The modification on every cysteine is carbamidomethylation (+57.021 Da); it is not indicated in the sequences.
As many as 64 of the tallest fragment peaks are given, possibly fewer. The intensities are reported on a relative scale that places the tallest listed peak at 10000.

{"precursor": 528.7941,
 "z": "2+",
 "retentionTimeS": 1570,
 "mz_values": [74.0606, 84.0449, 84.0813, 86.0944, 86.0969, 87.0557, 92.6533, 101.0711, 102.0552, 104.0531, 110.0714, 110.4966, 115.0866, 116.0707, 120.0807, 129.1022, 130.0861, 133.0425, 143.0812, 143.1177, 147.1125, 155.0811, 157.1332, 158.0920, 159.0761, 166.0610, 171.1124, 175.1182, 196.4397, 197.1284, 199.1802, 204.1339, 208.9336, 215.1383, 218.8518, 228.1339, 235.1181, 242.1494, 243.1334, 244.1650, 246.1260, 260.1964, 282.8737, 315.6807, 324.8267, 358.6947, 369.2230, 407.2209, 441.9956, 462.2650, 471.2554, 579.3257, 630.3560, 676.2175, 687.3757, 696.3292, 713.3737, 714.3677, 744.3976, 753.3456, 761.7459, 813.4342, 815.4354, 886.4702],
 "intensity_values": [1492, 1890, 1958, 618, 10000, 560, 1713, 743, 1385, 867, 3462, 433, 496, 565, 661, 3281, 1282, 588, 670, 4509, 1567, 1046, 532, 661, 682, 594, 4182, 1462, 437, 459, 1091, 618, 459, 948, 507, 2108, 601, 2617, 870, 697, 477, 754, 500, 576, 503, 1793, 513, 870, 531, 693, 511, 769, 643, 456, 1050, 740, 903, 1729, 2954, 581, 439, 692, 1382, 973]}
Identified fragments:
- y_1, 175.12
- y_4, 462.27
- y_6, 630.36
- y_6^2, 315.68
- y_7, 687.38
- y_8, 744.40
- y_9, 815.44
- y_10, 886.47
- b_2, 171.11
- b_3, 242.15
- y_1-NH3, 158.09
- a_2, 143.12
- imm. L/I, 86.10
Proposed peptides:
1) AVAAGGPASLSR (confident)
Modifications: none; Theoretical neutral mass: 1055.5724 Da; Precursor error: +1.2 ppm; Matched intensity: 39%; Bonds covered: 7 of 11; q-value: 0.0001; Protein: ADP-ribosylhydrolase ARH3 (ADPRS, A0A671XLQ6); Residues: 8-19; Observed mass: 1055.574 Da

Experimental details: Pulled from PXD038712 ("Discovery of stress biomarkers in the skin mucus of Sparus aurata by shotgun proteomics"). Biological source: Sparus aurata. Protease: trypsin. Measured on Q Exactive.